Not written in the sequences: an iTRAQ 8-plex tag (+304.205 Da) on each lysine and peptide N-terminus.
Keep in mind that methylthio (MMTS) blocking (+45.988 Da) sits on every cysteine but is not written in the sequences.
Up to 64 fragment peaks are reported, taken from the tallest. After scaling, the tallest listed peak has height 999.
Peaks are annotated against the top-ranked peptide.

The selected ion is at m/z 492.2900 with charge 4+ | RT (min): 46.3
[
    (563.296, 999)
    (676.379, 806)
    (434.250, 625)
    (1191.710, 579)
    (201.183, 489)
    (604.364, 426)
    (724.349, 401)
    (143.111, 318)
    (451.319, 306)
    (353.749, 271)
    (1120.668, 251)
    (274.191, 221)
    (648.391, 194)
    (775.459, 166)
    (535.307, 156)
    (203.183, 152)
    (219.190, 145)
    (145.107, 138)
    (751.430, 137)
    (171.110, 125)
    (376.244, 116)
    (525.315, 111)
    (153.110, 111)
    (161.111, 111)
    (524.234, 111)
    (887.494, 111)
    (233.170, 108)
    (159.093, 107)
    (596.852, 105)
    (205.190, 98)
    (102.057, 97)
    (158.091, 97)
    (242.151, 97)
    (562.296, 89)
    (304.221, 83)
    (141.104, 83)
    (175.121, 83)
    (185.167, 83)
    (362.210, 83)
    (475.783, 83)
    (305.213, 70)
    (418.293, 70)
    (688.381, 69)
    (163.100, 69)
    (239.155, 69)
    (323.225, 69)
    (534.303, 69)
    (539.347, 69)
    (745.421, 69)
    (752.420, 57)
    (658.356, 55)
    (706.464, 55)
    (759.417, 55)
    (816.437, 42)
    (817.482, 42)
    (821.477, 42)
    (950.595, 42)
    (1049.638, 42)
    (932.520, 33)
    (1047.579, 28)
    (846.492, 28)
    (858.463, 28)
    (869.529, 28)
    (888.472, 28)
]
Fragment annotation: [(102.057, "imm. E"), (242.151, "internal VAA"), (305.213, "cleaved tag"), (353.749, "y3^2"), (434.250, "b1"), (451.319, "y1"), (475.783, "y5^2"), (525.315, "y6^2"), (535.307, "a2"), (563.296, "b2"), (648.391, "a3"), (676.379, "b3"), (775.459, "b4"), (846.492, "b5"), (1049.638, "y6"), (1120.668, "y7"), (1191.710, "y8")]
Sequence: EELVAAVEDVRK - 0.99
Elemental formula: C72[13C]14H148N22[15N]2O27
Bond coverage: 9 of 11
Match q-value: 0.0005

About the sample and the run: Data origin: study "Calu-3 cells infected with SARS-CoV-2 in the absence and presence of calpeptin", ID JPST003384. Organism(s): Homo sapiens. Conditions of this sample: strain: Calu-3; material: cells. enzyme=trypsin. These spectra were measured on TripleTOF 5600.